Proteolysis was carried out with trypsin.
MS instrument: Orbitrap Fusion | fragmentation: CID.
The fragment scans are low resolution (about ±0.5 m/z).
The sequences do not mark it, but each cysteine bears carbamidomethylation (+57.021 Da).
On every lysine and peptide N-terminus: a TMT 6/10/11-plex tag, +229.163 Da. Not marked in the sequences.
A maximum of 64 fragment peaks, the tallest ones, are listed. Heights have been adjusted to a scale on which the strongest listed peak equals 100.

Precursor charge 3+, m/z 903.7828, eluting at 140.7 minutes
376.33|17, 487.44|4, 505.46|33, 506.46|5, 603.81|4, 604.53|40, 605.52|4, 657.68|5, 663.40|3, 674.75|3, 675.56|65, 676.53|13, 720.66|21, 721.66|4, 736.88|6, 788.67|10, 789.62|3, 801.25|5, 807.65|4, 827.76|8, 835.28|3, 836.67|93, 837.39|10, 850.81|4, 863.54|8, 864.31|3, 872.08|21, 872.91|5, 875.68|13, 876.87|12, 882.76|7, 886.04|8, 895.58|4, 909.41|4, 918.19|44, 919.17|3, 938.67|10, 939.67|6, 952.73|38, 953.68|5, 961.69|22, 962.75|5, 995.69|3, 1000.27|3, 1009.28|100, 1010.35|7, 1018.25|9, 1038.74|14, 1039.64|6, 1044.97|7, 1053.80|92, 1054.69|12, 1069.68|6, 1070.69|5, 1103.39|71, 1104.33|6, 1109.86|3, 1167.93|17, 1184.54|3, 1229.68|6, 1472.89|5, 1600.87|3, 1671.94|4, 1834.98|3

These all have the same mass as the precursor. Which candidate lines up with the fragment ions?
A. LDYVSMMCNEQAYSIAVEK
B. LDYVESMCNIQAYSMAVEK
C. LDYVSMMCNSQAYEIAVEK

Option A.

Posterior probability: 99%
Annotated peaks: {"376.33": "y1", "487.44": "y2-H2O", "505.46": "y2", "506.46": "y2 isotope", "604.53": "y3", "605.52": "y3 isotope", "663.40": "b9-H2O++", "675.56": "y4", "676.53": "y4 isotope", "720.66": "b4", "721.66": "b4 isotope", "736.88": "b10++", "788.67": "y5", "807.65": "b5", "827.76": "b12-H2O++", "836.67": "b12++", "875.68": "y6", "918.19": "b13++", "938.67": "b6", "939.67": "b6 isotope", "961.69": "b14++", "995.69": "y15++", "1009.28": "b15-H2O++", "1018.25": "b15++", "1038.74": "y7", "1039.64": "y7 isotope", "1053.80": "b16++", "1069.68": "b7", "1070.69": "b7 isotope", "1103.39": "b17++", "1109.86": "y8", "1167.93": "b18++", "1229.68": "b8", "1472.89": "b10", "1600.87": "b11", "1671.94": "b12", "1834.98": "b13"}